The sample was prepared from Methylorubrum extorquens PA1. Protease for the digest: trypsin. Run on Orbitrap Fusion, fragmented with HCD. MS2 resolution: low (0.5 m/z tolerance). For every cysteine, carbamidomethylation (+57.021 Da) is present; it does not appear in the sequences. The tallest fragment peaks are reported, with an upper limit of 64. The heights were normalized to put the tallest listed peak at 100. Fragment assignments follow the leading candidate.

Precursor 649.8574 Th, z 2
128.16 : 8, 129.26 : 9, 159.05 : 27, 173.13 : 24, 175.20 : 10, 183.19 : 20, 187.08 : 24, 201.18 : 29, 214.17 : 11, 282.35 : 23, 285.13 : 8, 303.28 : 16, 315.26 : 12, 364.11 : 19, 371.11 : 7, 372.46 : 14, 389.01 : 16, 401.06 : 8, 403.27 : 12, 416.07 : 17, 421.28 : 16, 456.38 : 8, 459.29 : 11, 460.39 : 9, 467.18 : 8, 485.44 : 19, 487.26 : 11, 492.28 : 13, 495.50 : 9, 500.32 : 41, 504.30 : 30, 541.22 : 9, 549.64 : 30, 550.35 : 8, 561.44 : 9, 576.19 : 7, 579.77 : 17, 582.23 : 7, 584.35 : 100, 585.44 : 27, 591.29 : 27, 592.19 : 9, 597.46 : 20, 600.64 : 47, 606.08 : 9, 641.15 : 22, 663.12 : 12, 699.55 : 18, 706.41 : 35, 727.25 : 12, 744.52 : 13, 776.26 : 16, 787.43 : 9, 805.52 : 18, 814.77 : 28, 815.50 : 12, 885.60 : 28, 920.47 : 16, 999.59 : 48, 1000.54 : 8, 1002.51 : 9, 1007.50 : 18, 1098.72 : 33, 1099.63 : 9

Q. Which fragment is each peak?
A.
ion	m/z
y2 +RK	303.28
y4 +AL	487.26
y5 +P	584.35
y6 +D	699.55
y7 +D	814.77
y8 +A	885.60
y9 +N	999.59
y9²⁺	500.32
y10 +V	1098.72
b2 +VT	201.18
b5 +VNA	485.44
y1-H2O	129.26
y2-H2O	285.13
b2-H2O	183.19
b3-H2O	282.35
b6-H2O	582.23
a2	173.13
y11²⁺ or b6	600.64
p-H2O²⁺	641.15
y5+i	585.44
y9+i	1000.54
y10+i	1099.63

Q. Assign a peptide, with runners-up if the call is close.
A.
1) VTVNADDPALRK: 99%

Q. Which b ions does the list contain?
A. b2 and b5.